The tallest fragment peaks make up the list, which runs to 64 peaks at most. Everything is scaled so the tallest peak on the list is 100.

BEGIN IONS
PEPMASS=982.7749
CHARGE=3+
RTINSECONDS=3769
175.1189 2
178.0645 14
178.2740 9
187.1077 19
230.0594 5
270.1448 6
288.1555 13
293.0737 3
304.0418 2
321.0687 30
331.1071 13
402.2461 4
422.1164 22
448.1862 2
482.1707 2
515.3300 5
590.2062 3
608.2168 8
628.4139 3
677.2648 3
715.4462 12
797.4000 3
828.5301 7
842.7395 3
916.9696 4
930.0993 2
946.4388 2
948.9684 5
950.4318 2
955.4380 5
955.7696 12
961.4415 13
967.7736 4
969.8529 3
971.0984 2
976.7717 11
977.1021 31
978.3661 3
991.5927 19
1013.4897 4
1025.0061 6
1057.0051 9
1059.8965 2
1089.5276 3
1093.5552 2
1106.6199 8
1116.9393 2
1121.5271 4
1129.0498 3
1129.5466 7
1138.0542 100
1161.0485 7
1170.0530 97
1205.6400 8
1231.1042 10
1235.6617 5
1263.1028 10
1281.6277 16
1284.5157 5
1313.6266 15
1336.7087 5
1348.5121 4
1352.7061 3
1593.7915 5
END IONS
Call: C[+57.0215]C[+57.0215]TK[+58.0055]PESERM[+15.9949]PC[+57.0215]TEDYLSLILNR
Chance of being right: 75%
Matched peaks: {"175.1189": "y1", "270.1448": "internal-TK[+58.0055]-H2O", "288.1555": "internal-TK[+58.0055]", "293.0737": "a2", "321.0687": "b2", "402.2461": "y3", "422.1164": "b3", "448.1862": "internal-C[+57.0215]TK[+58.0055]", "515.3300": "y4", "590.2062": "b4-H2O", "608.2168": "b4", "628.4139": "y5", "677.2648": "b10++", "715.4462": "y6", "797.4000": "y13++", "828.5301": "y7", "916.9696": "y15-CH4SO++", "948.9684": "y15++", "961.4415": "parent-CH4SO+++", "969.8529": "b15-NH3++", "976.7717": "parent-H2O+++", "977.1021": "parent-NH3+++", "978.3661": "b15++", "991.5927": "y8", "1013.4897": "y16++", "1025.0061": "y17-CH4SO++", "1057.0051": "y17++", "1059.8965": "b16++", "1089.5276": "y18-CH4SO++", "1106.6199": "y9", "1121.5271": "y18++", "1138.0542": "y19-CH4SO++", "1161.0485": "y19-H2O++", "1170.0530": "y19++", "1231.1042": "y20-CH4SO++", "1235.6617": "y10", "1263.1028": "y20++", "1281.6277": "y21-CH4SO++", "1313.6266": "y21++", "1336.7087": "y11", "1593.7915": "y13"}

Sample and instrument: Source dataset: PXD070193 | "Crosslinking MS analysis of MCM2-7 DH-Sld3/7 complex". Taxonomy: Saccharomyces cerevisiae. Crosslinking mass spectrometry was used to check the 3D organisation of the phosphorylated MCM2-7 double hexamer bound to Sld3-Sld7, especially the flexible Sld3/7 regions, in support of cryo-EM models. A single BS3-crosslinked preparation was digested and fractionated by size exclusion chromatography, and each fraction was analysed by LC-MS/MS, with some fractions injected twice. Digested with trypsin. The mass spectrometer was Orbitrap Fusion Lumos.